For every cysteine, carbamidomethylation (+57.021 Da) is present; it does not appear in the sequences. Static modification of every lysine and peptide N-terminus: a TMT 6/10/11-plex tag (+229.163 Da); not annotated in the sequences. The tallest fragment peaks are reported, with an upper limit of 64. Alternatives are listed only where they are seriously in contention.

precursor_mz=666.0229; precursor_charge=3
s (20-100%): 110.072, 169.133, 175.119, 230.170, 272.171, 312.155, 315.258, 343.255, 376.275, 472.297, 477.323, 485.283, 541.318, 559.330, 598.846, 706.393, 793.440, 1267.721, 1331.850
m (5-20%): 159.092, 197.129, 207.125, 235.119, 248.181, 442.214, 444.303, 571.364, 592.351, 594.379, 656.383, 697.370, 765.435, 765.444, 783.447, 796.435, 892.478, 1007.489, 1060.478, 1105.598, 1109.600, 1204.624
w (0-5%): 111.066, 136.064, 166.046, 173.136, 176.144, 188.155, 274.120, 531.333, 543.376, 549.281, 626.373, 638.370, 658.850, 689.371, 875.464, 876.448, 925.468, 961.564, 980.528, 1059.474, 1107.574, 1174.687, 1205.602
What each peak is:
110.072,H immonium
159.092,W immonium
169.133,PV-CO internal
197.129,PV internal
207.125,PH-CO internal
230.170,cleaved tag
235.119,PH internal
312.155,PVD internal
315.258,a1
343.255,b1
376.275,y1
444.303,a2
472.297,b2
477.323,y2
531.333,a3
541.318,b3-H2O
559.330,b3
592.351,y3
638.370,b4-H2O
656.383,b4
689.371,y4-NH3
706.393,y4
765.444,a5
793.440,b5
892.478,y5
Sequences that fit: {"IESPHPVDWNDTK": "99%"}
Mods: only the fixed ones | Chemical formula: C84[13C]8H140N20[15N]2O27 | Calculated monoisotopic mass: 1995.0467 Da | Precursor mass error: +0.1 ppm | Share of listed intensity explained: 61% | Precursor neutral mass: 1995.047 Da | Order not shown by the fragments: P6-D8

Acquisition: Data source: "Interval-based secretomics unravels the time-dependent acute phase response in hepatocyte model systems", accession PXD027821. Material from Homo sapiens was analysed. Proteolytic enzyme: trypsin. Mass spectrometer: Q Exactive.